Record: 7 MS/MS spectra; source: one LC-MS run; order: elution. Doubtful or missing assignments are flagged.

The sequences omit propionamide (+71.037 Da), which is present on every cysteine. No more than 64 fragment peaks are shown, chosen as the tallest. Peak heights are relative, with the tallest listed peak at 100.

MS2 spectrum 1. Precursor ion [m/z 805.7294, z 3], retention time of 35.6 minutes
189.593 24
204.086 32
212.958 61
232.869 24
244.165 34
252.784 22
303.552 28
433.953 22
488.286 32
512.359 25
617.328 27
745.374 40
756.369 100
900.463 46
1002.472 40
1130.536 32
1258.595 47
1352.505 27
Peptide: LKEAEESLQQQQQEQEEALR with an M+1 precursor
Confidence: fairly confident
Mods: none
Formula: C99H164N30O40
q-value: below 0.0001
Peak identities: 488.286 = y4; 617.328 = y5; 745.374 = y6; 900.463 = b8; 1002.472 = y8; 1130.536 = y9; 1258.595 = y10

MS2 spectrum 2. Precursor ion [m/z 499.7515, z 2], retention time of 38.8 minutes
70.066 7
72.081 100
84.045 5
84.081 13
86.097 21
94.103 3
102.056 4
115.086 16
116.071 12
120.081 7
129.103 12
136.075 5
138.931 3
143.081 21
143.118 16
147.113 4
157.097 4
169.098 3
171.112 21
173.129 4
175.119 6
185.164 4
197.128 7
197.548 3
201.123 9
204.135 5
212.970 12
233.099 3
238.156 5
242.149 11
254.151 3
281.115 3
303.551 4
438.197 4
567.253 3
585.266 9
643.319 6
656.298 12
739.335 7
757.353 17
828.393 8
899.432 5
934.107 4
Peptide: VAAPQ[+0.9840]DGSPR
Confidence: doubtful
Peak identities: 70.066 = immonium P; 72.081 = immonium V; 115.086 = internal AA-CO; 143.081 = internal AA; 143.118 = a2; 169.098 = internal AP; 171.112 = b2; 175.119 = y1; 242.149 = b3; 739.335 = y7-H2O; 757.353 = y7; 828.393 = y8; 899.432 = y9

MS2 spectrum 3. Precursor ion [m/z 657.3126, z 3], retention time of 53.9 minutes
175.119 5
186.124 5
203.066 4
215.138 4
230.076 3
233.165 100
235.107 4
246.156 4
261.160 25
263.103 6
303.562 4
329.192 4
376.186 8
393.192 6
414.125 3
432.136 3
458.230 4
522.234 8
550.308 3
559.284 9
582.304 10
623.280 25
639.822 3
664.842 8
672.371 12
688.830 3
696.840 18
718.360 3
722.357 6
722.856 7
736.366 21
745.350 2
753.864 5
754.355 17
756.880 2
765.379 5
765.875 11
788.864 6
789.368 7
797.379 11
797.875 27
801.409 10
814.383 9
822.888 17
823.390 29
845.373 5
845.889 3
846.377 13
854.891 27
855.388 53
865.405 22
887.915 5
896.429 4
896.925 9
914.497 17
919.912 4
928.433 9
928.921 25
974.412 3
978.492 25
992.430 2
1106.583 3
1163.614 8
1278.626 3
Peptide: LFDSN[+0.9840]NDGKLELTEM[+15.9949]AR
Confidence: fairly confident
Alternatives: LFDSNN[+0.9840]DGKLELTEM[+15.9949]AR [doubtful]
The peaks do not settle the modification site.
Mods: deamidation on N5 and oxidation on M15
Formula: C82H132N22O32S
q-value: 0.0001
Peak identities (top candidate): 175.119 = y1; 186.124 = internal GK; 203.066 = internal DS; 215.138 = internal LT; 230.076 = internal N[+0.9840]N; 233.165 = a2; 235.107 = internal FD-CO; 246.156 = y2; 261.160 = b2; 263.103 = internal FD; 329.192 = y3-CH4SO; 376.186 = b3; 393.192 = y3; 432.136 = internal DSN[+0.9840]N; 522.234 = y4; 550.308 = y10-CH4SO++; 559.284 = y5-CH4SO; 582.304 = y10++; 623.280 = y5; 639.822 = y11++; 664.842 = y12-CH4SO++; 672.371 = y6-CH4SO; 696.840 = y12++; 718.360 = y6-H2O; 722.357 = y13-CH4SO++; 722.856 = y13-CH4SO++ isotope; 736.366 = y6; 745.350 = y13-H2O++; 754.355 = y13++; 765.875 = y14-CH4SO++; 788.864 = y14-H2O++; 789.368 = b14++; 797.875 = y14++; 801.409 = y7-CH4SO; 823.390 = y15-CH4SO++; 846.377 = y15-H2O++; 855.388 = y15++; 865.405 = y7; 896.925 = y16-CH4SO++; 914.497 = y8-CH4SO; 919.912 = y16-H2O++; 928.921 = y16++; 974.412 = b9-H2O; 978.492 = y8; 992.430 = b9; 1106.583 = y9; 1163.614 = y10; 1278.626 = y11

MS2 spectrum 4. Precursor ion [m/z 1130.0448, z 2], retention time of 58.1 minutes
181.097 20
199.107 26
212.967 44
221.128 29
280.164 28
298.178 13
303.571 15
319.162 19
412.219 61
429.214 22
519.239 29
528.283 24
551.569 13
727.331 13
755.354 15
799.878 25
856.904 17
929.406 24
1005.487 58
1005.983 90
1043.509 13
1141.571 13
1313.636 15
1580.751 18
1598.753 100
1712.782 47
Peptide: TFPTVNPSTGDVICHVAEGDK with an M+1 precursor
Confidence: fairly confident
Mods: only the fixed ones
Formula: C97H152N26O34S
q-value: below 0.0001
Peak identities: 181.097 = internal PT-H2O; 199.107 = internal PT; 221.128 = a2; 280.164 = internal PTV-H2O; 298.178 = internal PTV; 319.162 = y3; 412.219 = internal PTVN; 429.214 = b4-H2O; 519.239 = y5; 528.283 = b5-H2O; 799.878 = y15++; 856.904 = y16++; 929.406 = y8; 1005.487 = y19++; 1005.983 = y19++ isotope; 1141.571 = y10; 1313.636 = y12; 1580.751 = y15-H2O; 1598.753 = y15; 1712.782 = y16

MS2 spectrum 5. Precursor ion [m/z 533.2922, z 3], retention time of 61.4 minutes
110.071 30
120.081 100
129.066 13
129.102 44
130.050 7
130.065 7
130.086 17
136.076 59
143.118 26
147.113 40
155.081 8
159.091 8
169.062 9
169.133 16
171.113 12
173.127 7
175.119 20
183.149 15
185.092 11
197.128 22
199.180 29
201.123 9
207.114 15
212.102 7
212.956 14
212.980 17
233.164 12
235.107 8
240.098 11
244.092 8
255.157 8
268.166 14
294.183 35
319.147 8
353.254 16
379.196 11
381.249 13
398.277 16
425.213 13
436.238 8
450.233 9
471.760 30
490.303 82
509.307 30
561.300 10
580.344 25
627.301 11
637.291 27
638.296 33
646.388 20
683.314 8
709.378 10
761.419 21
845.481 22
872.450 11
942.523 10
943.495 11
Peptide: PLGLQAEQDGVPVFK
Confidence: confident
Mods: none
Formula: C73H116N18O22
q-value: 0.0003
Peak identities: 120.081 = immonium F; 129.102 = y1-H2O; 130.086 = y1-NH3; 143.118 = internal LG-CO; 147.113 = y1; 171.113 = internal LG; 183.149 = a2; 197.128 = y3++; 244.092 = internal QD; 268.166 = b3; 294.183 = y2; 353.254 = a4; 381.249 = b4; 436.238 = y8-H2O++; 490.303 = y4; 509.307 = b5; 580.344 = b6; 646.388 = y6; 709.378 = b7; 761.419 = y7; 872.450 = y8-NH3

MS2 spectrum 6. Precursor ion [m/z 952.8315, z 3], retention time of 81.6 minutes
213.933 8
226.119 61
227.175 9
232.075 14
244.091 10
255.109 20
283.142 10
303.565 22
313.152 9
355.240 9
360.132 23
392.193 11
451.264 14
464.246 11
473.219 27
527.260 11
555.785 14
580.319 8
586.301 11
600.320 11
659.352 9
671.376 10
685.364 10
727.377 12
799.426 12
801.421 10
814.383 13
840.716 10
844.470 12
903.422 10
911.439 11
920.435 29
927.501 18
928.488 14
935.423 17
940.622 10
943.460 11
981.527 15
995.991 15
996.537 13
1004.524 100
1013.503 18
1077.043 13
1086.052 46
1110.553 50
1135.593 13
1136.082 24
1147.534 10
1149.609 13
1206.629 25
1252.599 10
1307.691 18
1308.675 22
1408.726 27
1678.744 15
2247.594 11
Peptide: GCQLLVYPGAFNLTTGPAHWELLQR with an M+1 precursor
Confidence: confident
Mods: only the fixed ones
Formula: C131H199N35O35S
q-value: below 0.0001
Peak identities: 226.119 = internal PGA; 227.175 = internal LL; 232.075 = b2; 360.132 = b3; 473.219 = b4; 586.301 = b5; 685.364 = b6; 844.470 = y6; 927.501 = y16++; 981.527 = y7; 995.991 = y18-NH3++; 1004.524 = y18++; 1077.043 = y19-H2O++; 1086.052 = y19++; 1135.593 = y20++; 1149.609 = y9; 1206.629 = y10; 1307.691 = y11; 1408.726 = y12

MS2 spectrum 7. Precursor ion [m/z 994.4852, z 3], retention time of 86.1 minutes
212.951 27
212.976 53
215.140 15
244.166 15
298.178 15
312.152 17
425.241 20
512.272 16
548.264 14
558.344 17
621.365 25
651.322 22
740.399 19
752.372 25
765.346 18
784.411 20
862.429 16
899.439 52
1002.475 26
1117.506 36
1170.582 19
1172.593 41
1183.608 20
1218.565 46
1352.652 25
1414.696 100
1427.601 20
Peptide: SM[+15.9949]TSVLEPVLDLTYPVTSMFTGSAFNR with an M+2 precursor
Confidence: tentative
Peak identities: 215.140 = internal LT; 298.178 = internal PVT; 425.241 = internal PVLD; 651.322 = y6; 752.372 = y7; 899.439 = y8; 1117.506 = y10; 1170.582 = b11-H2O; 1218.565 = y11; 1414.696 = y13

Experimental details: Sample: Bos taurus. Experimental condition: strain: German Holstein; material: kidney cortex and medulla; medium: total mixed ration, 15% crude protein. Protease for the digest: trypsin. MS/MS acquired on Q Exactive HF.